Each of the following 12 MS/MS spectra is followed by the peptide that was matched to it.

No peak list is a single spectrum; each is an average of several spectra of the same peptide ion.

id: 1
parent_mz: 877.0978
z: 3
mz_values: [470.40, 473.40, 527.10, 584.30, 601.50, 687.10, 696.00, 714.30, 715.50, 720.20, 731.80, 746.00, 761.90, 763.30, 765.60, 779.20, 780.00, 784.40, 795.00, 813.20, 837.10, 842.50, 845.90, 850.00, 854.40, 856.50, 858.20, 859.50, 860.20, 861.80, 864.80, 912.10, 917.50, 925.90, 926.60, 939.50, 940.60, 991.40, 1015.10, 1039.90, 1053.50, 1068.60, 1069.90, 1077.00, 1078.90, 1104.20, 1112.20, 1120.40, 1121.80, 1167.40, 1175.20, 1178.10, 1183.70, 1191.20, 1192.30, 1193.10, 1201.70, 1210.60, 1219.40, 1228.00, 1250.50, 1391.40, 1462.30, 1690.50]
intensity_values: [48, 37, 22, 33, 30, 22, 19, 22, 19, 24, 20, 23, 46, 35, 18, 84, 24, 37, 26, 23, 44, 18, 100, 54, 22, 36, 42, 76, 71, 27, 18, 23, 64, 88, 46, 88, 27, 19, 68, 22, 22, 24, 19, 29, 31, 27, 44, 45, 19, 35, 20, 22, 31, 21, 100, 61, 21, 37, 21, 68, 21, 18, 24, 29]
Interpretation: NFQSGGGMPDLSSLANNPQLQNLAR
Estimated confidence: 0.99
Elemental formula: C110H177N35O38S
Peak labels:
y8^2: 470.40
y4: 473.40
y10^2 or y5-NH3: 584.30
y5: 601.50
y6: 714.30
y13^2: 720.20
b15^2: 731.80
y14^2: 763.30
b8: 779.20
b17-H2O^2: 837.10
y7: 842.50
b17^2: 845.90
y17^2: 925.90
y8: 939.50
y8 13C: 940.60
b10 or y18^2: 991.40
b20^2: 1015.10
y9: 1053.50
b21-H2O^2: 1069.90
y21^2: 1077.00
b21^2: 1078.90
b11: 1104.20
y22^2: 1120.40
y10: 1167.40
b23-H2O^2: 1183.70
b12: 1191.20
b23^2: 1192.30
b24^2: 1228.00
b14: 1391.40
b17: 1690.50

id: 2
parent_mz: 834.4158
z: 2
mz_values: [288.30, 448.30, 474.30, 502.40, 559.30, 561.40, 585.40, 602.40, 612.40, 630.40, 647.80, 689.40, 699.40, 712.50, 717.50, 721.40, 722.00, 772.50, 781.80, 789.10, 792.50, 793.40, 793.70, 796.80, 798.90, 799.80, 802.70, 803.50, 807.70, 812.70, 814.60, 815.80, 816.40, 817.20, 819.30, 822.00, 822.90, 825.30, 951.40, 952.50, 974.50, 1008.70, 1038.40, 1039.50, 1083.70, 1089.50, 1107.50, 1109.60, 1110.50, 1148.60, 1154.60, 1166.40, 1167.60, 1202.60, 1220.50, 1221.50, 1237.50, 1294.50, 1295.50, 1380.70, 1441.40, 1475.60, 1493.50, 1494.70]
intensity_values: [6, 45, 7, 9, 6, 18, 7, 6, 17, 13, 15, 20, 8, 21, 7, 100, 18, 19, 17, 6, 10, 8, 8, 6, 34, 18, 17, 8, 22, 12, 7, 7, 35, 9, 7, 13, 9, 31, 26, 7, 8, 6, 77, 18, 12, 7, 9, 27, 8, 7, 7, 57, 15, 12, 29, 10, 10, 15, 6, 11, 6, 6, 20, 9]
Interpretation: LIFGAGASDM(+15.99)QLC(+57.02)IR
Estimated confidence: 0.99
Elemental formula: C71H118N20O22S2
Peak labels:
y2: 288.30
y3: 448.30
a5: 474.30
b5: 502.40
b6: 559.30
y4: 561.40
a7: 602.40
b7-H2O: 612.40
b7: 630.40
y12^2: 647.80
y5: 689.40
b8-H2O: 699.40
y13-H2O^2: 712.50
b8: 717.50
y13^2: 721.40
b9-H2O: 814.60
y6-NH3: 819.30
prec-H2O^2: 825.30
y7: 951.40
y7 13C: 952.50
y8: 1038.40
y8 13C: 1039.50
b11-H2O: 1089.50
b11: 1107.50
y9: 1109.60
y9 13C: 1110.50
y10-H2O: 1148.60
y10: 1166.40
y10 13C: 1167.60
b12-H2O: 1202.60
b12: 1220.50
b12 13C: 1221.50
y11: 1237.50
y12: 1294.50
y12 13C: 1295.50
b13: 1380.70
b14-H2O: 1475.60
b14: 1493.50
b14 13C: 1494.70

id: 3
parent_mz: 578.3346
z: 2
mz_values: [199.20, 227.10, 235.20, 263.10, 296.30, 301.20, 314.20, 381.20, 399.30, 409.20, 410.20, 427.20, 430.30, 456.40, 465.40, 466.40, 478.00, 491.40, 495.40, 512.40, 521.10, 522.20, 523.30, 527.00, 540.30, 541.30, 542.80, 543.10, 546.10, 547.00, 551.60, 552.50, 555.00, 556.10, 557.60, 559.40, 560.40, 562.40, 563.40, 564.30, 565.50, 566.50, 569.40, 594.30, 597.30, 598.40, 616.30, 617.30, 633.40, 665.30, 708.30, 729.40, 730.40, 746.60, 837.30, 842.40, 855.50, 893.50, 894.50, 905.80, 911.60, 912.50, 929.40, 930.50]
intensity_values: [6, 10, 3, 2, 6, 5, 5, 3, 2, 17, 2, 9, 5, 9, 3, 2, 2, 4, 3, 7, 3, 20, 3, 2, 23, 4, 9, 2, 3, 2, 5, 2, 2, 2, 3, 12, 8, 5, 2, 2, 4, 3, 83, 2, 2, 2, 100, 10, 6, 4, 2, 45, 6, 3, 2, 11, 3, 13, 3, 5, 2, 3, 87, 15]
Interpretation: ILSILGEEGPK
Estimated confidence: 0.99
Elemental formula: C52H90N12O17
Peak labels:
a2: 199.20
b2: 227.10
b3-H2O: 296.30
y3: 301.20
b3: 314.20
a4: 399.30
b4-H2O: 409.20
b4: 427.20
y4: 430.30
y9-H2O^2: 456.40
y10^2 or b5-H2O: 522.20
b5: 540.30
y5: 559.40
prec-H2O^2: 569.40
b6: 597.30
y6: 616.30
y6 13C: 617.30
y7: 729.40
y7 13C: 730.40
y8: 842.40
b8: 855.50
b9: 912.50
y9: 929.40
y9 13C: 930.50

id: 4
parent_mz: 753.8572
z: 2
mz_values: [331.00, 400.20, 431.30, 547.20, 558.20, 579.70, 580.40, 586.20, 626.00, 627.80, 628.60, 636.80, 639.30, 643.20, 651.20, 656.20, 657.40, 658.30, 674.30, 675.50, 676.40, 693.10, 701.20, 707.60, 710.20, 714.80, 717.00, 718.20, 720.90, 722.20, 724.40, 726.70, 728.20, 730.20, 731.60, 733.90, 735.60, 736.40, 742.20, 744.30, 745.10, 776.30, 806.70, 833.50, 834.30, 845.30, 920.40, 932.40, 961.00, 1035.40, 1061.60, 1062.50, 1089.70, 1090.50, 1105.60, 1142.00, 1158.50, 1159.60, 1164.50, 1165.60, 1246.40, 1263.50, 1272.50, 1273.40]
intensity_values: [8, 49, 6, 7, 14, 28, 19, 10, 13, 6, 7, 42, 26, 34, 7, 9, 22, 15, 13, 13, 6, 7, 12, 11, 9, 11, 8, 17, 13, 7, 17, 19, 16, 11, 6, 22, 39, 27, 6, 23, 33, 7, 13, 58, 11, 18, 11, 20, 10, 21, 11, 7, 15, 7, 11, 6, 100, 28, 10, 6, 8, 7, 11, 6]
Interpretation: SFNPEVASQTDSPK
Estimated confidence: 0.99
Elemental formula: C64H99N17O25
Peak labels:
b5-NH3: 558.20
y11^2: 579.70
y12-H2O^2: 627.80
y12^2: 636.80
b6-H2O: 656.20
b6-NH3 or y6-H2O: 657.40
b6: 674.30
y6: 675.50
y6 13C: 676.40
y13^2: 710.20
b7-NH3: 728.20
y7-H2O: 744.30
prec-H2O^2: 745.10
y8: 833.50
y9: 932.40
y10 or b10: 1061.60
y11: 1158.50
y11 13C: 1159.60
b12-NH3: 1246.40
b12: 1263.50
y12: 1272.50
y12 13C: 1273.40

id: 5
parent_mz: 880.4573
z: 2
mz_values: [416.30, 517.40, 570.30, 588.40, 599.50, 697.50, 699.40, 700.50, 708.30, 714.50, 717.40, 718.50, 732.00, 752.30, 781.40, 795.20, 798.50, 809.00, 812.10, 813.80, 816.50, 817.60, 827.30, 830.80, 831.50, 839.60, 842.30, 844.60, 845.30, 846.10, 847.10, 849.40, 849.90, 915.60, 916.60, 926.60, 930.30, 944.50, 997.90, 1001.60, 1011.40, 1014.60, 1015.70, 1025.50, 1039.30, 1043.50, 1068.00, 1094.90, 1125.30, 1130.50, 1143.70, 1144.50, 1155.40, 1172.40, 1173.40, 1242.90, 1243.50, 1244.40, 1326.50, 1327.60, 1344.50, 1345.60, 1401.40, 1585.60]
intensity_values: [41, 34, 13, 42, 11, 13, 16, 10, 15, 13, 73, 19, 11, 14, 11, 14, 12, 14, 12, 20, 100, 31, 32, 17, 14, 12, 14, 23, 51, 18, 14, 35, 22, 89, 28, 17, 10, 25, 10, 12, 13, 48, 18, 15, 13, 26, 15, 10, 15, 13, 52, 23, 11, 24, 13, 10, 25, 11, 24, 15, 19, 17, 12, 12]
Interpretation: ISDDSVEVVVEATGALR
Estimated confidence: 0.99
Elemental formula: C74H126N20O29
Peak labels:
y4: 416.30
y5: 517.40
y6: 588.40
y7-H2O: 699.40
y7: 717.40
y7 13C: 718.50
y8-H2O: 798.50
y8: 816.50
y8 13C: 817.60
b8: 845.30
y9: 915.60
y9 13C: 916.60
b9: 944.50
y10: 1014.60
y10 13C: 1015.70
b10-H2O: 1025.50
b10: 1043.50
y11: 1143.70
y11 13C: 1144.50
b12: 1243.50
b12 13C: 1244.40

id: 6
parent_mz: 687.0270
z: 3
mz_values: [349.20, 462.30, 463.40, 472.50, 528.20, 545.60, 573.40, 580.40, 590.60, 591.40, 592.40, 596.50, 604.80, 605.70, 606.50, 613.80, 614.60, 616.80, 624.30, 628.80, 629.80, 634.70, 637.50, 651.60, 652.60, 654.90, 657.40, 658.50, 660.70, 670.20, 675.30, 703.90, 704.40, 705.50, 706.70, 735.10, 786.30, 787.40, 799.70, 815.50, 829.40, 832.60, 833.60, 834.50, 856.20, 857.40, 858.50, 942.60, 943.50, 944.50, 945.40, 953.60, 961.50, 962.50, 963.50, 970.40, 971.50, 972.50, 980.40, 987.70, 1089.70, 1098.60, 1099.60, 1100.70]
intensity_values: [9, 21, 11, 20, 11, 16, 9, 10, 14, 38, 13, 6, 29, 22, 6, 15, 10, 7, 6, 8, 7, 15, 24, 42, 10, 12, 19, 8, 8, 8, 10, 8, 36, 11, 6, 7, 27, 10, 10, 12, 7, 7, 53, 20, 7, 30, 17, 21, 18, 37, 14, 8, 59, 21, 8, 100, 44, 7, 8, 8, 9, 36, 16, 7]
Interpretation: LREEEEALKQEIELSSR
Estimated confidence: 0.99
Elemental formula: C86H147N25O33
Peak labels:
y3: 349.20
y4: 462.30
b4: 528.20
y9^2: 545.60
y5: 591.40
y5 13C: 592.40
b10-H2O^2: 604.80
b10^2: 613.80
y11^2: 637.50
b5: 657.40
b5 13C: 658.50
y6: 704.40
y6 13C: 705.50
b12^2: 735.10
b6: 786.30
b6 13C: 787.40
b13^2: 799.70
a7: 829.40
y7: 833.60
y7 13C: 834.50
b14^2: 856.20
b7: 857.40
b7 13C: 858.50
y8: 961.50
y8 13C: 962.50
b8: 970.40
b8 13C: 971.50
y9: 1089.70
b9: 1098.60
b9 13C: 1099.60

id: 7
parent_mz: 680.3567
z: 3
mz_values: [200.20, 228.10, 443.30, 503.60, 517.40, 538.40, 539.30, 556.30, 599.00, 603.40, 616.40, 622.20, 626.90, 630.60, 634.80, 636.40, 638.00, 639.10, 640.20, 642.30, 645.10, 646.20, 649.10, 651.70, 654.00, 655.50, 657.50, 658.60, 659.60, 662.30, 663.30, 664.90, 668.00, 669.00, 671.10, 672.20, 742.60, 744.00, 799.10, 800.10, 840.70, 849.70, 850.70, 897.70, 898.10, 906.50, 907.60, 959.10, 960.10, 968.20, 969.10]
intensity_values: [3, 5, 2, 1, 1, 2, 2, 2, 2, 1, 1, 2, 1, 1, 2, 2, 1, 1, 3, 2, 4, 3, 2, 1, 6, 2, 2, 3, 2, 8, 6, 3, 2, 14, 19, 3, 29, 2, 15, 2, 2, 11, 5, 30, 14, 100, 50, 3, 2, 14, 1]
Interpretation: NINTITDFSQISHIGPGPK
Estimated confidence: 0.90
Elemental formula: C90H143N25O29
Peak labels:
a2: 200.20
b2: 228.10
b12^2: 668.00
y14^2: 742.60
y15^2: 799.10
y16^2: 849.70
y17^2: 906.50

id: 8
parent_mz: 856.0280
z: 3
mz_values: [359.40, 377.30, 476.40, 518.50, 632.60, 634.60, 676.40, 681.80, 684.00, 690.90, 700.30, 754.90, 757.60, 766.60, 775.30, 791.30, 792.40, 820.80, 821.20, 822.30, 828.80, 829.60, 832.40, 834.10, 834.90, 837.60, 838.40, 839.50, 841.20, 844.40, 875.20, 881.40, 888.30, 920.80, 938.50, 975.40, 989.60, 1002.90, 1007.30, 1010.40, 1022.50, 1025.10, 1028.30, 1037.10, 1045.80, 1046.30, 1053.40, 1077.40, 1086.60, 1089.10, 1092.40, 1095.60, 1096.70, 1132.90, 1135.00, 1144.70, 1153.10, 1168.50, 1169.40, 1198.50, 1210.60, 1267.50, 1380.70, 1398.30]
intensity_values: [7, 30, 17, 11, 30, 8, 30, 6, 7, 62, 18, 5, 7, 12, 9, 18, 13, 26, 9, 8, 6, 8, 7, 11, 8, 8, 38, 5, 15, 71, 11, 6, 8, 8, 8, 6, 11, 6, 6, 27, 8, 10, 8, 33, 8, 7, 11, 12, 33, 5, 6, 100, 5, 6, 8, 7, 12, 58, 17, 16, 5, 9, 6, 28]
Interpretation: LM(+15.99)QETM(+15.99)DESTTVDDFDSLVDDK
Estimated confidence: 0.99
Elemental formula: C104H164N24O47S2
Peak labels:
y3: 377.30
y4: 476.40
b4 or y9-H2O^2: 518.50
y11^2: 634.60
y6: 676.40
b12-H2O^2: 690.90
b13^2: 757.60
y7: 791.30
b7: 881.40
b15^2: 888.30
y8: 938.50
b17^2: 989.60
b8: 1010.40
y18^2: 1025.10
b18-H2O^2: 1037.10
b18^2: 1045.80
y9: 1053.40
b19-H2O^2: 1086.60
b19^2: 1095.60
b20^2: 1153.10
y10: 1168.50
y10 13C: 1169.40
b10: 1198.50
b21^2: 1210.60
y11: 1267.50

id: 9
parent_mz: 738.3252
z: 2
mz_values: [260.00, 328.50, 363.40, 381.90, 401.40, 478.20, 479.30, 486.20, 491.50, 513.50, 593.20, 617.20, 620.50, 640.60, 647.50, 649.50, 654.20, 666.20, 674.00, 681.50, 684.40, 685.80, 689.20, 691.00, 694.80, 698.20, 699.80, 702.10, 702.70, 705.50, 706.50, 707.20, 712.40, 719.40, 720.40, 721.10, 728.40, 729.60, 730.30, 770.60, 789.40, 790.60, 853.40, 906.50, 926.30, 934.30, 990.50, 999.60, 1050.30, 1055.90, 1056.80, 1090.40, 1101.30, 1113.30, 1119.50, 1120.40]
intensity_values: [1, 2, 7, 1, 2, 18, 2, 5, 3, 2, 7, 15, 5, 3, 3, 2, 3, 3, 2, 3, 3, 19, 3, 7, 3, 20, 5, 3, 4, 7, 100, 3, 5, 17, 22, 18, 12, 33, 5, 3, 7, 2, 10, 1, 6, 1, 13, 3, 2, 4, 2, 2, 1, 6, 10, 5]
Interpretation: NELEHM(+15.99)LDDTSR
Estimated confidence: 0.99
Elemental formula: C58H94N18O25S
Peak labels:
y4: 478.20
y4 13C: 479.30
b4: 486.20
y5: 593.20
y10^2: 617.20
y11^2: 681.50
y6: 706.50
prec-H2O^2: 729.60
y7: 853.40
y8: 990.50
y9: 1119.50
y9 13C: 1120.40

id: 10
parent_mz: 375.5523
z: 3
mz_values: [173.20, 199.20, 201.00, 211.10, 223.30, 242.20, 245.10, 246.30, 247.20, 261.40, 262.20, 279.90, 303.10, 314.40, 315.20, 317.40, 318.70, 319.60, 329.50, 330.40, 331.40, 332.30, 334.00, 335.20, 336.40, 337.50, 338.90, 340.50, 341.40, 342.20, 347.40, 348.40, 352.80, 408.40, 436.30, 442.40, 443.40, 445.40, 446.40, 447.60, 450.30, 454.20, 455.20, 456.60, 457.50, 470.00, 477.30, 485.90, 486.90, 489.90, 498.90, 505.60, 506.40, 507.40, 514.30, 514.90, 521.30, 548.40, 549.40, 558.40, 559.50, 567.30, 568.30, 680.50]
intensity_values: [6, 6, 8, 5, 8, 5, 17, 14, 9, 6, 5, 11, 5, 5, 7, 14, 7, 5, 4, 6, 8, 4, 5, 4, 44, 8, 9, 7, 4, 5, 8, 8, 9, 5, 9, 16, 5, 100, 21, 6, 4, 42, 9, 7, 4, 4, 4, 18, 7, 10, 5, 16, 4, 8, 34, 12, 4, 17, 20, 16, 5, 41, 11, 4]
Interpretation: PGSPDLLAARK
Estimated confidence: 0.99
Elemental formula: C49H85N15O15
Peak labels:
b3: 242.20
y5^2: 279.90
y6^2: 336.40
y8^2: 442.40
y4: 445.40
y4 13C: 446.40
b5: 454.20
b5 13C: 455.20
y9^2: 485.90
b10^2: 489.90
y10^2: 514.30
y5: 558.40
y5 13C: 559.50
b6: 567.30
b6 13C: 568.30

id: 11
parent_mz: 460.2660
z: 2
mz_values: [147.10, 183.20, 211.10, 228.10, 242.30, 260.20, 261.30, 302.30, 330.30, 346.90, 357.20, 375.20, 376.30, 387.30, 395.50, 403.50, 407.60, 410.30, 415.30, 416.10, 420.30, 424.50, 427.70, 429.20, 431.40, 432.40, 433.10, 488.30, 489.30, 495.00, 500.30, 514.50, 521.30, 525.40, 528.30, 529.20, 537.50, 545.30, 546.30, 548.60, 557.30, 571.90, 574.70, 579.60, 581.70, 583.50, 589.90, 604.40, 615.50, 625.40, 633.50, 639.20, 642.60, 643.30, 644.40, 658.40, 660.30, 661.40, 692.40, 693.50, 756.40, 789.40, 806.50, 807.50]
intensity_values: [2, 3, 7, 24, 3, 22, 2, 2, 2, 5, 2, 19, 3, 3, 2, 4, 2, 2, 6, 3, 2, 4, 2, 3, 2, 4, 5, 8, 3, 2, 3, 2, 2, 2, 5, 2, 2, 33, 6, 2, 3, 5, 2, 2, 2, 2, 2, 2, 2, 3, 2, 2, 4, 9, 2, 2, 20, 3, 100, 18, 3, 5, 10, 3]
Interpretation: LNFGLDLK
Estimated confidence: 0.99
Elemental formula: C43H70N10O12
Peak labels:
y1: 147.10
b2-NH3: 211.10
b2: 228.10
y2: 260.20
b3 or y3: 375.20
y4: 488.30
y4 13C: 489.30
y5: 545.30
y5 13C: 546.30
b6-NH3: 643.30
b6-NH3 13C: 644.40
b6: 660.30
b6 13C: 661.40
y6: 692.40
y6 13C: 693.50
b7-NH3: 756.40
y7-NH3: 789.40
y7: 806.50
y7 13C: 807.50

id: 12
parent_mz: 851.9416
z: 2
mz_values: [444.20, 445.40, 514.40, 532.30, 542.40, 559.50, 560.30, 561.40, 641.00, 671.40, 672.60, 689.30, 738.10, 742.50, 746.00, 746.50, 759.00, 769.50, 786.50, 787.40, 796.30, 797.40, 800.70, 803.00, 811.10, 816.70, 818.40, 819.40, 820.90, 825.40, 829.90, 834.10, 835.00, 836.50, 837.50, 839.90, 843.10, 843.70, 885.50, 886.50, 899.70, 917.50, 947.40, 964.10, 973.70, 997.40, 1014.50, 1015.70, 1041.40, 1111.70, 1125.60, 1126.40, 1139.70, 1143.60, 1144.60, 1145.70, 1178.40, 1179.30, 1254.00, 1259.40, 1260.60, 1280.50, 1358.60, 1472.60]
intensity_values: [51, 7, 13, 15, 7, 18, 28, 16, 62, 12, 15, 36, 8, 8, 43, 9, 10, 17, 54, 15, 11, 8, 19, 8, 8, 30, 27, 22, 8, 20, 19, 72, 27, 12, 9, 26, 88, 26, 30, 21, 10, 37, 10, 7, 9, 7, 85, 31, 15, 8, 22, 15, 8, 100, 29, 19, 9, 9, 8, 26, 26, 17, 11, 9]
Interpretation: Q(-17.03)TPLHEEVNLDVLGR
Estimated confidence: 0.99
Elemental formula: C74H119N21O25
Peak labels:
y4: 444.20
y4 13C: 445.40
a5: 532.30
b5: 560.30
y11^2: 641.00
b6-H2O: 671.40
b6: 689.30
y13^2: 746.00
y7: 786.50
y7 13C: 787.40
b7: 818.40
prec-H2O^2: 843.10
y8: 885.50
y8 13C: 886.50
b8: 917.50
y9-NH3: 997.40
y9: 1014.50
y10-H2O: 1125.60
y10-H2O 13C: 1126.40
y10: 1143.60
b12: 1358.60

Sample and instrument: The specimen is from Schizosaccharomyces pombe. The fragments were produced by CID. Fragment masses are of low resolution, good to about 0.5 m/z.